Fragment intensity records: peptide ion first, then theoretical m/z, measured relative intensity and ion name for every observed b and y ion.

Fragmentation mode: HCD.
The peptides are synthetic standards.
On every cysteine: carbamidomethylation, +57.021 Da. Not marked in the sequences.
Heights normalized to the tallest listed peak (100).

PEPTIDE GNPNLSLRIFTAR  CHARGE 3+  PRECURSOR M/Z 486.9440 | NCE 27
{172.0717, 11} = b2
{175.1190, 2} = y1
{347.2037, 2} = y3
{382.2323, 1} = y6 2+
{438.7743, 4} = y7 2+
{482.2903, 17} = y8 2+
{494.2722, 2} = y4
{538.8324, 16} = y9 2+
{595.8538, 22} = y10 2+
{607.3380, 2} = b11 2+
{644.3802, 100} = y11 2+

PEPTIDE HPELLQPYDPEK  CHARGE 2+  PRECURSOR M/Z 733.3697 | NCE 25
{147.1128, 11} = y1
{235.1190, 52} = b2
{276.1554, 2} = y2
{364.1616, 4} = b3
{373.2082, 94} = y3
{477.2456, 5} = b4
{488.2351, 7} = y4
{590.3297, 8} = b5
{664.8403, 100} = y11 2+
{718.3882, 22} = b6
{748.3512, 42} = y6
{876.4098, 10} = y7
{978.5043, 6} = b8
{989.4938, 8} = y8
{1093.5312, 50} = b9
{1102.5779, 12} = y9
{1231.6205, 41} = y10
{1319.6266, 5} = b11
{1328.6732, 35} = y11

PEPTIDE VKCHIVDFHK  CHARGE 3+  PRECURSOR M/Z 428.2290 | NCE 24
{147.1128, 21} = y1
{228.1707, 8} = b2
{263.1338, 12} = b4 2+
{284.1717, 9} = y2
{319.6758, 24} = b5 2+
{323.1714, 3} = y5 2+
{369.2100, 15} = b6 2+
{379.7134, 16} = y6 2+
{388.2013, 2} = b3
{426.7234, 16} = b7 2+
{431.2401, 22} = y3
{448.2429, 2} = y7 2+
{500.2577, 3} = b8 2+
{525.2602, 55} = b4
{528.2582, 100} = y8 2+
{546.2671, 41} = y4
{568.7871, 18} = b9 2+
{592.3057, 77} = y9 2+
{638.3443, 13} = b5
{645.3355, 55} = y5
{758.4196, 13} = y6
{852.4396, 3} = b7
{895.4785, 6} = y7
{999.5081, 7} = b8

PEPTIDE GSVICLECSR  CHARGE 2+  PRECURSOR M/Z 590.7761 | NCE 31
{145.0608, 1} = b2
{175.1190, 3} = y1
{244.1292, 14} = b3
{262.1510, 3} = y2
{357.2133, 5} = b4
{412.6731, 7} = y6 2+
{422.1816, 11} = y3
{469.2151, 6} = y7 2+
{517.2439, 2} = b5
{551.2242, 23} = y4
{664.3083, 37} = y5
{824.3389, 100} = y6
{937.4230, 38} = y7
{1036.4915, 2} = y8

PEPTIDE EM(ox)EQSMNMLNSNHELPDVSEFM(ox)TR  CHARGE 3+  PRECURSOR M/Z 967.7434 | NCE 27
{175.1190, 7} = y1
{277.0853, 34} = b2
{406.1279, 12} = b3
{534.1865, 7} = b4
{549.2502, 25} = y9 2+
{570.2704, 10} = y4
{621.2184, 5} = b5
{699.3130, 6} = y5
{738.8430, 3} = y12 2+
{786.3451, 26} = y6
{795.8645, 3} = y13 2+
{839.3805, 18} = y14 2+
{885.4135, 21} = y7
{896.4020, 47} = y15 2+
{952.9440, 42} = y16 2+
{997.3423, 5} = b8
{1000.4404, 7} = y8
{1018.4642, 38} = y17 2+
{1058.4426, 5} = b18 2+
{1075.4857, 74} = y18 2+
{1097.4932, 100} = y9
{1141.0060, 49} = y19 2+
{1184.5220, 97} = y20 2+
{1210.5773, 19} = y10
{1248.5513, 19} = y21 2+
{1313.0725, 40} = y22 2+
{1339.6199, 7} = y11
{1476.6787, 4} = y12

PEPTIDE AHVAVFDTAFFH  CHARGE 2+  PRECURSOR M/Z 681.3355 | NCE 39
{156.0768, 54} = y1
{209.1033, 100} = b2
{303.1452, 21} = y2
{308.1717, 35} = b3
{379.2088, 13} = b4
{450.2136, 7} = y3
{478.2773, 5} = b5
{521.2507, 2} = y4
{622.2984, 3} = y5
{841.4203, 1} = b8
{1054.4993, 1} = y9

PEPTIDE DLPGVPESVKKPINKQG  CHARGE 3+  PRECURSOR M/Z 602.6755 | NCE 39
{204.0979, 32} = y2
{229.1183, 26} = b2
{328.6899, 10} = y6 2+
{332.1928, 29} = y3
{383.1925, 10} = b4
{392.7374, 3} = y7 2+
{446.2358, 23} = y4
{456.7849, 6} = y8 2+
{549.8351, 13} = y10 2+
{559.3198, 6} = y5
{614.3564, 10} = y11 2+
{656.3726, 90} = y6
{662.8828, 100} = y12 2+
{712.4170, 3} = y13 2+
{740.9277, 13} = y14 2+
{784.4676, 29} = y7
{789.4541, 10} = y15 2+
{912.5625, 19} = y8
{1011.6309, 6} = y9
{1098.6630, 19} = y10
{1227.7056, 3} = y11
{1324.7583, 16} = y12

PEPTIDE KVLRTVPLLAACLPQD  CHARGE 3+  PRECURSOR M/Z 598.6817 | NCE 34
{134.0448, 6} = y1
{228.1707, 2} = b2
{262.1034, 19} = y2
{349.2396, 3} = b6 2+
{359.1561, 100} = y3
{397.7660, 5} = b7 2+
{454.3080, 19} = b8 2+
{472.2402, 4} = y4
{497.3558, 9} = b4
{510.8500, 46} = b9 2+
{546.3686, 71} = b10 2+
{581.8871, 42} = b11 2+
{598.4035, 1} = b5
{661.9025, 22} = b12 2+
{697.4719, 14} = b6
{718.4445, 6} = b13 2+
{794.5247, 2} = b7
{907.6088, 16} = b8
{1020.6928, 14} = b9
{1091.7300, 5} = b10
{1162.7671, 16} = b11
{1322.7977, 2} = b12

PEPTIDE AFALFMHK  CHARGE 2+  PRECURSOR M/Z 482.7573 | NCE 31
{147.1128, 25} = y1
{219.1128, 69} = b2
{284.1717, 31} = y2
{290.1499, 37} = b3
{338.1860, 16} = y5 2+
{373.7045, 16} = y6 2+
{403.2340, 4} = b4
{409.7045, 3} = b7 2+
{415.2122, 15} = y3
{447.2387, 17} = y7 2+
{562.2806, 45} = y4
{675.3647, 45} = y5
{746.4018, 100} = y6
{893.4702, 7} = y7